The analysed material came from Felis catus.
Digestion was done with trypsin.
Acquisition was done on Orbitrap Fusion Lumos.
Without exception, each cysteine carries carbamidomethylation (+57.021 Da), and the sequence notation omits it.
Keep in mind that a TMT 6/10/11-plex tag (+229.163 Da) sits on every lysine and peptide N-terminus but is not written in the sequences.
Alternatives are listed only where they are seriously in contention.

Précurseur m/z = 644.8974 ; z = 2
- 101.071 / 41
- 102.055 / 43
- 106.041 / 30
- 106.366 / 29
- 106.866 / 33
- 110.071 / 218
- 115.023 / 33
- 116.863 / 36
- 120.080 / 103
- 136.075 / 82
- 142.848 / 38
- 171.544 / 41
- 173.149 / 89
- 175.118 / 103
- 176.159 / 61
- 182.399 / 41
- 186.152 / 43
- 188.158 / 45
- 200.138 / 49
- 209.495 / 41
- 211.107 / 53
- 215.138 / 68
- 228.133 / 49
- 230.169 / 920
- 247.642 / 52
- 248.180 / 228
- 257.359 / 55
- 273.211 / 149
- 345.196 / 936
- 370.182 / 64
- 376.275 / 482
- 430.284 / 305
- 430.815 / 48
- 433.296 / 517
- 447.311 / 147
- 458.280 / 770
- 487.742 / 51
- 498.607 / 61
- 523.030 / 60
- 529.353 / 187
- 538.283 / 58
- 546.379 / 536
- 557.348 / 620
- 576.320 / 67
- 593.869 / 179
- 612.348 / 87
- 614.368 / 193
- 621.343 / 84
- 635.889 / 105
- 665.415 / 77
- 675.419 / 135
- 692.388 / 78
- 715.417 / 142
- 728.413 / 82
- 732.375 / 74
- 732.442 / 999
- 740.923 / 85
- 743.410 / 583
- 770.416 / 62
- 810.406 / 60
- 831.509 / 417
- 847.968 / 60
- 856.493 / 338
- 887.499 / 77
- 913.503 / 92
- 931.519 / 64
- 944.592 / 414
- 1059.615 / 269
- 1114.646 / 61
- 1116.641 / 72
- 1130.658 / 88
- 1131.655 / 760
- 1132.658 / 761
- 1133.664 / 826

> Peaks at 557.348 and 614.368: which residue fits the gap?
The difference is 57.020, which corresponds to glycine (G), residue mass 57.021.

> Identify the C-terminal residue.
Lysine, i.e. K.

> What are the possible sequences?
- DLVGELGK | confident, 99%

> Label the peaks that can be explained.
732.44 is y5+, 345.20 is b1+, 230.17 is intact tag, 458.28 is b2+, 557.35 is b3+, 743.41 is b5+, 546.38 is y3+, 433.30 is y2+, 376.28 is y1+, 831.51 is y6+, 944.59 is y7+, 856.49 is b6+, 430.28 is a2+, 614.37 is b4+, 529.35 is a3+, 715.42 is y5-NH3+, 675.42 is y4+, 635.89 is precursor-H2O++, 102.06 is immonium E